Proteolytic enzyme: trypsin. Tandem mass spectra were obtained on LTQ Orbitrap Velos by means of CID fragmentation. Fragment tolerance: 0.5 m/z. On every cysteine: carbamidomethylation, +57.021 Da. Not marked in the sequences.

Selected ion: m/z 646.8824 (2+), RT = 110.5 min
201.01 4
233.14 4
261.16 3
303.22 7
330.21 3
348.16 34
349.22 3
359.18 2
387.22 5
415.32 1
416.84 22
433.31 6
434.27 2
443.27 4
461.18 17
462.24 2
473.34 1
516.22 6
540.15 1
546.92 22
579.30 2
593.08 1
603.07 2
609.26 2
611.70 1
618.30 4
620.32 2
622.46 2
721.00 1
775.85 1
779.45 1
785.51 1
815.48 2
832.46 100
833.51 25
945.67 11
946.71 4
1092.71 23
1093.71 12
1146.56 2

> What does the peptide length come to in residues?
It contains 11 residues.

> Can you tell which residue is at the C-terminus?
Lysine, symbol K.

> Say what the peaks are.
622.46 y5, 832.46 y7, 416.84 y7 2+, 945.67 y8, 1092.71 y9, 546.92 y9 2+, 201.01 b2, 348.16 b3, 461.18 b4, 785.51 b7, 815.48 y7-NH3, 330.21 b3-H2O, 443.27 b4-H2O, 433.31 a4, 462.24 b4 13C, 833.51 y7 13C, 946.71 y8 13C, 1093.71 y9 13C

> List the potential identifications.
SIFLPLNTFLK (confidence 99%)